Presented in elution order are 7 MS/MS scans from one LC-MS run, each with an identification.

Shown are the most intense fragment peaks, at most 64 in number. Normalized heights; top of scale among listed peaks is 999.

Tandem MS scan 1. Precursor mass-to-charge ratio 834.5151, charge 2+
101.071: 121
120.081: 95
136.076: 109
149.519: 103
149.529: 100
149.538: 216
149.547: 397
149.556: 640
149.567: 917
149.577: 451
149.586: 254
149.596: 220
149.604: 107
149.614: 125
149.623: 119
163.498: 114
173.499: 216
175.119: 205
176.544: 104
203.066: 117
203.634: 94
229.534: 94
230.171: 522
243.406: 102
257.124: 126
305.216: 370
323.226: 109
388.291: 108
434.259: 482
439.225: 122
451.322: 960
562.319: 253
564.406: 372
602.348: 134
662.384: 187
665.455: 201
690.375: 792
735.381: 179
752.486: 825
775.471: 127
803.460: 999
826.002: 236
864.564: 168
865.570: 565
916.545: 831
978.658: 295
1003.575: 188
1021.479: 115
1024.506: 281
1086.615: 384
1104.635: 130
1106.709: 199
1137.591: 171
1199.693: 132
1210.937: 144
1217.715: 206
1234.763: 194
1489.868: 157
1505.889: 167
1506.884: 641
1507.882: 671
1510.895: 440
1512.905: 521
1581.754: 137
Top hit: [+304.2071]-EQQLLSTLK[+304.2071] (confidence 99%)
Cleavages seen: 8 of 8
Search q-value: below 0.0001
Fragment matches:
101.071: 121 [imm Q]
120.081: 95 [unassigned]
136.076: 109 [unassigned]
149.519: 103 [unassigned]
149.529: 100 [unassigned]
149.538: 216 [unassigned]
149.547: 397 [unassigned]
149.556: 640 [unassigned]
149.567: 917 [unassigned]
149.577: 451 [unassigned]
149.586: 254 [unassigned]
149.596: 220 [unassigned]
149.604: 107 [unassigned]
149.614: 125 [unassigned]
149.623: 119 [unassigned]
163.498: 114 [unassigned]
173.499: 216 [unassigned]
175.119: 205 [unassigned]
176.544: 104 [unassigned]
203.066: 117 [unassigned]
203.634: 94 [unassigned]
229.534: 94 [unassigned]
230.171: 522 [unassigned]
243.406: 102 [unassigned]
257.124: 126 [int(QQ)]
305.216: 370 [whole tag]
323.226: 109 [unassigned]
388.291: 108 [unassigned]
434.259: 482 [b1]
439.225: 122 [unassigned]
451.322: 960 [y1]
562.319: 253 [b2]
564.406: 372 [y2]
602.348: 134 [unassigned]
662.384: 187 [a3]
665.455: 201 [y3]
690.375: 792 [b3]
735.381: 179 [unassigned]
752.486: 825 [y4]
775.471: 127 [a4]
803.460: 999 [b4]
826.002: 236 [prec-NH3^2+]
864.564: 168 [unassigned]
865.570: 565 [y5]
916.545: 831 [b5]
978.658: 295 [y6]
1003.575: 188 [b6]
1021.479: 115 [unassigned]
1024.506: 281 [unassigned]
1086.615: 384 [b7-H2O]
1104.635: 130 [b7]
1106.709: 199 [y7]
1137.591: 171 [unassigned]
1199.693: 132 [b8-H2O]
1210.937: 144 [unassigned]
1217.715: 206 [b8]
1234.763: 194 [y8]
1489.868: 157 [unassigned]
1505.889: 167 [unassigned]
1506.884: 641 [unassigned]
1507.882: 671 [unassigned]
1510.895: 440 [unassigned]
1512.905: 521 [unassigned]
1581.754: 137 [unassigned]

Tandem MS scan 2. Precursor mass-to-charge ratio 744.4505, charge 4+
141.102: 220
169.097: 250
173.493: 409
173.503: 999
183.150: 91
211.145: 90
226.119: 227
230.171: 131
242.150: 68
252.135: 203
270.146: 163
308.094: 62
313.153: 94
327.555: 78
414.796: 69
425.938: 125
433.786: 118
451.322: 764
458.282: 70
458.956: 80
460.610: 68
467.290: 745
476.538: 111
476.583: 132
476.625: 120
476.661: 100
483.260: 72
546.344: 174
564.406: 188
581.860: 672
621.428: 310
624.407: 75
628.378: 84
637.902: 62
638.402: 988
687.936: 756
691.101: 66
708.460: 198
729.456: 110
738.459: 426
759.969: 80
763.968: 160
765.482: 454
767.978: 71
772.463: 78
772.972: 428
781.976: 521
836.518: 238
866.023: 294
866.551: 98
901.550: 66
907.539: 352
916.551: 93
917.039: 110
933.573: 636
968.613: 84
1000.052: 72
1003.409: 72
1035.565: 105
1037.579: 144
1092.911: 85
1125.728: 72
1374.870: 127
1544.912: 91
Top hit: [+304.2071]-EK[+304.2071]PQALVTSPATPLPAGSGIK[+304.2071] (confidence 99%)
Cleavages seen: 16 of 20
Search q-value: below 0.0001
Fragment matches:
141.102: 220 [int(PA-CO)]
169.097: 250 [int(PA)]
173.493: 409 [unassigned]
173.503: 999 [unassigned]
183.150: 91 [int(PL-CO)]
211.145: 90 [int(PL)]
226.119: 227 [int(PQ)]
230.171: 131 [unassigned]
242.150: 68 [unassigned]
252.135: 203 [int(PAT-H2O)]
270.146: 163 [int(PAT)]
308.094: 62 [unassigned]
313.153: 94 [int(PAGS)]
327.555: 78 [unassigned]
414.796: 69 [unassigned]
425.938: 125 [unassigned]
433.786: 118 [b2^2+]
451.322: 764 [y1]
458.282: 70 [y7-H2O^2+]
458.956: 80 [unassigned]
460.610: 68 [unassigned]
467.290: 745 [y7^2+]
476.538: 111 [unassigned]
476.583: 132 [unassigned]
476.625: 120 [unassigned]
476.661: 100 [unassigned]
483.260: 72 [int(PAGSGI)]
546.344: 174 [b4^2+]
564.406: 188 [y2]
581.860: 672 [b5^2+]
621.428: 310 [y3]
624.407: 75 [unassigned]
628.378: 84 [unassigned]
637.902: 62 [unassigned]
638.402: 988 [b6^2+]
687.936: 756 [b7^2+]
691.101: 66 [unassigned]
708.460: 198 [y4]
729.456: 110 [b8-H2O^2+]
738.459: 426 [b8^2+]
759.969: 80 [unassigned]
763.968: 160 [unassigned]
765.482: 454 [y5]
767.978: 71 [unassigned]
772.463: 78 [unassigned]
772.972: 428 [b9-H2O^2+]
781.976: 521 [b9^2+]
836.518: 238 [y6]
866.023: 294 [b11^2+]
866.551: 98 [unassigned]
901.550: 66 [unassigned]
907.539: 352 [b12-H2O^2+]
916.551: 93 [b12^2+]
917.039: 110 [unassigned]
933.573: 636 [y7]
968.613: 84 [unassigned]
1000.052: 72 [unassigned]
1003.409: 72 [unassigned]
1035.565: 105 [unassigned]
1037.579: 144 [unassigned]
1092.911: 85 [unassigned]
1125.728: 72 [unassigned]
1374.870: 127 [b7]
1544.912: 91 [unassigned]

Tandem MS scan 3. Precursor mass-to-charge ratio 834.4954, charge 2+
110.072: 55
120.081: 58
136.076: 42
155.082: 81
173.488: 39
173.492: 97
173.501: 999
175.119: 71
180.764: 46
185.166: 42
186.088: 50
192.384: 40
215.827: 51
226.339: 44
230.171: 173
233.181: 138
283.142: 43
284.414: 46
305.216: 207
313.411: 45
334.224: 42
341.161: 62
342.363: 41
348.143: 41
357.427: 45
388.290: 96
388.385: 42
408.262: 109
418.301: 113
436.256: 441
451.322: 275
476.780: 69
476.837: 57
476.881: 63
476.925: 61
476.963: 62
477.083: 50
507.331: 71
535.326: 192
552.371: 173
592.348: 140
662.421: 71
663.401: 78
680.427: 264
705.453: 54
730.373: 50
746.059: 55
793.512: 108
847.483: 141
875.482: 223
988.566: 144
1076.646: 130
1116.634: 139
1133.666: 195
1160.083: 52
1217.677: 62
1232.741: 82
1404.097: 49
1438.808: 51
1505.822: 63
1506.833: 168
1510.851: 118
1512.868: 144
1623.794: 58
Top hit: [+304.2071]-EIEAAGLQTK[+304.2071] (confidence 90%)
Cleavages seen: 4 of 9
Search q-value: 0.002
Fragment matches:
110.072: 55 [unassigned]
120.081: 58 [unassigned]
136.076: 42 [unassigned]
155.082: 81 [unassigned]
173.488: 39 [unassigned]
173.492: 97 [unassigned]
173.501: 999 [unassigned]
175.119: 71 [unassigned]
180.764: 46 [unassigned]
185.166: 42 [unassigned]
186.088: 50 [unassigned]
192.384: 40 [unassigned]
215.827: 51 [unassigned]
226.339: 44 [unassigned]
230.171: 173 [unassigned]
233.181: 138 [unassigned]
283.142: 43 [unassigned]
284.414: 46 [unassigned]
305.216: 207 [whole tag]
313.411: 45 [unassigned]
334.224: 42 [unassigned]
341.161: 62 [unassigned]
342.363: 41 [unassigned]
348.143: 41 [unassigned]
357.427: 45 [unassigned]
388.290: 96 [unassigned]
388.385: 42 [unassigned]
408.262: 109 [unassigned]
418.301: 113 [unassigned]
436.256: 441 [unassigned]
451.322: 275 [y1]
476.780: 69 [unassigned]
476.837: 57 [unassigned]
476.881: 63 [unassigned]
476.925: 61 [unassigned]
476.963: 62 [unassigned]
477.083: 50 [unassigned]
507.331: 71 [unassigned]
535.326: 192 [unassigned]
552.371: 173 [y2]
592.348: 140 [unassigned]
662.421: 71 [y3-H2O]
663.401: 78 [y3-NH3]
680.427: 264 [y3]
705.453: 54 [unassigned]
730.373: 50 [unassigned]
746.059: 55 [unassigned]
793.512: 108 [y4]
847.483: 141 [a6]
875.482: 223 [b6]
988.566: 144 [b7]
1076.646: 130 [unassigned]
1116.634: 139 [b8]
1133.666: 195 [unassigned]
1160.083: 52 [unassigned]
1217.677: 62 [b9]
1232.741: 82 [unassigned]
1404.097: 49 [unassigned]
1438.808: 51 [unassigned]
1505.822: 63 [unassigned]
1506.833: 168 [unassigned]
1510.851: 118 [unassigned]
1512.868: 144 [unassigned]
1623.794: 58 [unassigned]

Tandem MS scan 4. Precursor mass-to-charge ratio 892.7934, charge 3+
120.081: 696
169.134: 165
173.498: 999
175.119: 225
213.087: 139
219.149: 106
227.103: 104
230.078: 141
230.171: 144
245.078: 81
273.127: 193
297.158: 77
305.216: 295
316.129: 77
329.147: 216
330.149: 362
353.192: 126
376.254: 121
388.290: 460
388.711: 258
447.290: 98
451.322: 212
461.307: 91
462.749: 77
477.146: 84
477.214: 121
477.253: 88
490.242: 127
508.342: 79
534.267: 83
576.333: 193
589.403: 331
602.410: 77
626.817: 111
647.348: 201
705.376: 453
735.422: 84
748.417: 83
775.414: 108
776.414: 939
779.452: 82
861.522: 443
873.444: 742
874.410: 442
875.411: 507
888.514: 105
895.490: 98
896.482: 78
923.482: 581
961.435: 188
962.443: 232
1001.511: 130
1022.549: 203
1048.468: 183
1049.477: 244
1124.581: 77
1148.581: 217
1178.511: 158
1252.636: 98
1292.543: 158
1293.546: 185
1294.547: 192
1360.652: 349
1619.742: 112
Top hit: [+42.0106]-MVGVK[+304.2071]PVGSDPDFQPELSGAGSR (confidence 99%)
Cleavages seen: 12 of 22
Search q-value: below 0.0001
Fragment matches:
120.081: 696 [imm F]
169.134: 165 [unassigned]
173.498: 999 [unassigned]
175.119: 225 [y1]
213.087: 139 [unassigned]
219.149: 106 [unassigned]
227.103: 104 [unassigned]
230.078: 141 [unassigned]
230.171: 144 [unassigned]
245.078: 81 [unassigned]
273.127: 193 [b2]
297.158: 77 [unassigned]
305.216: 295 [whole tag]
316.129: 77 [unassigned]
329.147: 216 [unassigned]
330.149: 362 [b3]
353.192: 126 [unassigned]
376.254: 121 [unassigned]
388.290: 460 [unassigned]
388.711: 258 [unassigned]
447.290: 98 [unassigned]
451.322: 212 [unassigned]
461.307: 91 [unassigned]
462.749: 77 [unassigned]
477.146: 84 [unassigned]
477.214: 121 [unassigned]
477.253: 88 [unassigned]
490.242: 127 [unassigned]
508.342: 79 [unassigned]
534.267: 83 [y6]
576.333: 193 [unassigned]
589.403: 331 [int(GVK[+304.2071])]
602.410: 77 [unassigned]
626.817: 111 [unassigned]
647.348: 201 [y7]
705.376: 453 [unassigned]
735.422: 84 [unassigned]
748.417: 83 [unassigned]
775.414: 108 [unassigned]
776.414: 939 [unassigned]
779.452: 82 [unassigned]
861.522: 443 [b5]
873.444: 742 [y9]
874.410: 442 [unassigned]
875.411: 507 [unassigned]
888.514: 105 [unassigned]
895.490: 98 [unassigned]
896.482: 78 [unassigned]
923.482: 581 [unassigned]
961.435: 188 [unassigned]
962.443: 232 [unassigned]
1001.511: 130 [y10]
1022.549: 203 [unassigned]
1048.468: 183 [unassigned]
1049.477: 244 [unassigned]
1124.581: 77 [y19^2+]
1148.581: 217 [y11]
1178.511: 158 [unassigned]
1252.636: 98 [unassigned]
1292.543: 158 [unassigned]
1293.546: 185 [unassigned]
1294.547: 192 [unassigned]
1360.652: 349 [y13]
1619.742: 112 [y16]

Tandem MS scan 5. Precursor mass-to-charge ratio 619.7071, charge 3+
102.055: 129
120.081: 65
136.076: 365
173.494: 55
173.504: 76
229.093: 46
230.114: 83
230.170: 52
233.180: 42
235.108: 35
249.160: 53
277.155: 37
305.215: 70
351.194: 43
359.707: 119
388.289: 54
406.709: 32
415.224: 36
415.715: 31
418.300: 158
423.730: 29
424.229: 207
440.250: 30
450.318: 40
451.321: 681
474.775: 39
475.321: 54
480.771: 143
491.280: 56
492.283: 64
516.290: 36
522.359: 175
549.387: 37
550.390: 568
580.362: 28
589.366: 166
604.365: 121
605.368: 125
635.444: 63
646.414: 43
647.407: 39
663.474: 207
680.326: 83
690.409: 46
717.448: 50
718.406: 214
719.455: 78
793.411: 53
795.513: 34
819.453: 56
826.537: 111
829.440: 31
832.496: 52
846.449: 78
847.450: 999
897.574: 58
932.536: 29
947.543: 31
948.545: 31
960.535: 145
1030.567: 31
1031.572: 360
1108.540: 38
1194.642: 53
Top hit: [+304.2071]-IGNEEIAYLVK[+304.2071] (confidence 99%)
Cleavages seen: 10 of 10
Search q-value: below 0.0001
Fragment matches:
102.055: 129 [imm E]
120.081: 65 [unassigned]
136.076: 365 [imm Y]
173.494: 55 [unassigned]
173.504: 76 [unassigned]
229.093: 46 [unassigned]
230.114: 83 [unassigned]
230.170: 52 [unassigned]
233.180: 42 [unassigned]
235.108: 35 [int(AY)]
249.160: 53 [int(YL-CO)]
277.155: 37 [int(YL)]
305.215: 70 [whole tag]
351.194: 43 [unassigned]
359.707: 119 [unassigned]
388.289: 54 [unassigned]
406.709: 32 [unassigned]
415.224: 36 [unassigned]
415.715: 31 [unassigned]
418.300: 158 [b1]
423.730: 29 [unassigned]
424.229: 207 [unassigned]
440.250: 30 [unassigned]
450.318: 40 [unassigned]
451.321: 681 [y1]
474.775: 39 [unassigned]
475.321: 54 [b2]
480.771: 143 [unassigned]
491.280: 56 [unassigned]
492.283: 64 [unassigned]
516.290: 36 [unassigned]
522.359: 175 [unassigned]
549.387: 37 [unassigned]
550.390: 568 [y2]
580.362: 28 [unassigned]
589.366: 166 [b3]
604.365: 121 [unassigned]
605.368: 125 [unassigned]
635.444: 63 [unassigned]
646.414: 43 [unassigned]
647.407: 39 [unassigned]
663.474: 207 [y3]
680.326: 83 [unassigned]
690.409: 46 [a4]
717.448: 50 [unassigned]
718.406: 214 [b4]
719.455: 78 [unassigned]
793.411: 53 [unassigned]
795.513: 34 [unassigned]
819.453: 56 [a5]
826.537: 111 [y4]
829.440: 31 [b5-H2O]
832.496: 52 [unassigned]
846.449: 78 [unassigned]
847.450: 999 [b5]
897.574: 58 [y5]
932.536: 29 [a6]
947.543: 31 [unassigned]
948.545: 31 [unassigned]
960.535: 145 [b6]
1030.567: 31 [unassigned]
1031.572: 360 [b7]
1108.540: 38 [unassigned]
1194.642: 53 [b8]

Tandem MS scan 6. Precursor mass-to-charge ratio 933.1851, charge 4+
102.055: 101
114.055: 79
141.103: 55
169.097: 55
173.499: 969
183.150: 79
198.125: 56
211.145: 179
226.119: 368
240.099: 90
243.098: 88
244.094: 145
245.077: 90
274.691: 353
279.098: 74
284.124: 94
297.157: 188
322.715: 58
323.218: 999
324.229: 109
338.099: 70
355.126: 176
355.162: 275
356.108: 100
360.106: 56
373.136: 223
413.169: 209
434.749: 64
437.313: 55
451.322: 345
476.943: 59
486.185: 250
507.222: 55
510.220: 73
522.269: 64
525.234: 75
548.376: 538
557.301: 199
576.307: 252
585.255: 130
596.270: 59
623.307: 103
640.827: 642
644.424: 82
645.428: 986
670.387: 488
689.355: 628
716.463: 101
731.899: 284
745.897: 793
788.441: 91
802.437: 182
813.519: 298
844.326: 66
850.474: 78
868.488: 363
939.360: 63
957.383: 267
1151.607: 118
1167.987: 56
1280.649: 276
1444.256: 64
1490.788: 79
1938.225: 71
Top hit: [+42.0106]-AEQDVENELLDYDEDEEPQAPQESTPAPPK[+304.2071] (confidence 90%)
Cleavages seen: 10 of 29
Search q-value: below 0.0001
Fragment matches:
102.055: 101 [imm E]
114.055: 79 [b1]
141.103: 55 [unassigned]
169.097: 55 [unassigned]
173.499: 969 [unassigned]
183.150: 79 [unassigned]
198.125: 56 [unassigned]
211.145: 179 [unassigned]
226.119: 368 [unassigned]
240.099: 90 [unassigned]
243.098: 88 [b2]
244.094: 145 [unassigned]
245.077: 90 [unassigned]
274.691: 353 [y2^2+]
279.098: 74 [unassigned]
284.124: 94 [unassigned]
297.157: 188 [int(PQA)]
322.715: 58 [unassigned]
323.218: 999 [y3^2+]
324.229: 109 [unassigned]
338.099: 70 [unassigned]
355.126: 176 [int(EQD-H2O)]
355.162: 275 [int(EPQ)]
356.108: 100 [unassigned]
360.106: 56 [int(DED)]
373.136: 223 [int(EQD)]
413.169: 209 [unassigned]
434.749: 64 [unassigned]
437.313: 55 [unassigned]
451.322: 345 [y1]
476.943: 59 [unassigned]
486.185: 250 [b4]
507.222: 55 [unassigned]
510.220: 73 [unassigned]
522.269: 64 [int(PQAPQ)]
525.234: 75 [unassigned]
548.376: 538 [y2]
557.301: 199 [unassigned]
576.307: 252 [unassigned]
585.255: 130 [b5]
596.270: 59 [unassigned]
623.307: 103 [unassigned]
640.827: 642 [unassigned]
644.424: 82 [unassigned]
645.428: 986 [y3]
670.387: 488 [unassigned]
689.355: 628 [unassigned]
716.463: 101 [y4]
731.899: 284 [unassigned]
745.897: 793 [unassigned]
788.441: 91 [unassigned]
802.437: 182 [unassigned]
813.519: 298 [y5]
844.326: 66 [unassigned]
850.474: 78 [unassigned]
868.488: 363 [unassigned]
939.360: 63 [unassigned]
957.383: 267 [b8]
1151.607: 118 [unassigned]
1167.987: 56 [unassigned]
1280.649: 276 [unassigned]
1444.256: 64 [unassigned]
1490.788: 79 [unassigned]
1938.225: 71 [unassigned]

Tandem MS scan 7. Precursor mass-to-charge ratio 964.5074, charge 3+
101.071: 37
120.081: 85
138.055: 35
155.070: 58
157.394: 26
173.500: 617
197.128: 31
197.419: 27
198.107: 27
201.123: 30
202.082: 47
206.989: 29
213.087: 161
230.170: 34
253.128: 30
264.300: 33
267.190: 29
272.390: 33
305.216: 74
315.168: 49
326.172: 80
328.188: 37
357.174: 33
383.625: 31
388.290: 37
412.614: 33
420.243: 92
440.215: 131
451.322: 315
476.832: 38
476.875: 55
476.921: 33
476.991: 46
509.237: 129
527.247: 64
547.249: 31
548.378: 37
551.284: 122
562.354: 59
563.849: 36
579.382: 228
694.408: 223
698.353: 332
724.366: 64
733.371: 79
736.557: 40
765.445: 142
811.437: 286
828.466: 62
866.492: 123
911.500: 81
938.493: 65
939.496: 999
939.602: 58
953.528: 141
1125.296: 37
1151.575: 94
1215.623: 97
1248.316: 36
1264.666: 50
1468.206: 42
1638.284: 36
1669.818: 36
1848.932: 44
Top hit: [+304.2071]-DMFLQPDLNSLVDFSTANQK[+304.2071] (confidence 90%)
Cleavages seen: 9 of 19
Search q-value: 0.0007
Fragment matches:
101.071: 37 [imm Q]
120.081: 85 [imm F]
138.055: 35 [unassigned]
155.070: 58 [unassigned]
157.394: 26 [unassigned]
173.500: 617 [unassigned]
197.128: 31 [unassigned]
197.419: 27 [unassigned]
198.107: 27 [unassigned]
201.123: 30 [int(SL)]
202.082: 47 [int(NS)]
206.989: 29 [unassigned]
213.087: 161 [int(PD)]
230.170: 34 [unassigned]
253.128: 30 [unassigned]
264.300: 33 [unassigned]
267.190: 29 [unassigned]
272.390: 33 [unassigned]
305.216: 74 [whole tag]
315.168: 49 [int(LNS)]
326.172: 80 [int(PDL)]
328.188: 37 [int(LVD)]
357.174: 33 [unassigned]
383.625: 31 [unassigned]
388.290: 37 [unassigned]
412.614: 33 [unassigned]
420.243: 92 [b1]
440.215: 131 [int(PDLN)]
451.322: 315 [y1]
476.832: 38 [unassigned]
476.875: 55 [unassigned]
476.921: 33 [unassigned]
476.991: 46 [unassigned]
509.237: 129 [unassigned]
527.247: 64 [int(PDLNS)]
547.249: 31 [unassigned]
548.378: 37 [unassigned]
551.284: 122 [b2]
562.354: 59 [y2-NH3]
563.849: 36 [unassigned]
579.382: 228 [y2]
694.408: 223 [unassigned]
698.353: 332 [b3]
724.366: 64 [unassigned]
733.371: 79 [unassigned]
736.557: 40 [unassigned]
765.445: 142 [unassigned]
811.437: 286 [b4]
828.466: 62 [unassigned]
866.492: 123 [unassigned]
911.500: 81 [a5]
938.493: 65 [unassigned]
939.496: 999 [b5]
939.602: 58 [unassigned]
953.528: 141 [unassigned]
1125.296: 37 [unassigned]
1151.575: 94 [b7]
1215.623: 97 [unassigned]
1248.316: 36 [unassigned]
1264.666: 50 [b8]
1468.206: 42 [unassigned]
1638.284: 36 [unassigned]
1669.818: 36 [unassigned]
1848.932: 44 [unassigned]

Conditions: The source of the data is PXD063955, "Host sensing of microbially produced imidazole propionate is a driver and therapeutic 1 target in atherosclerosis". The material is from Mus musculus. Proteins were subjected to digestion with trypsin. MS instrument: Orbitrap Fusion | fragmentation: HCD.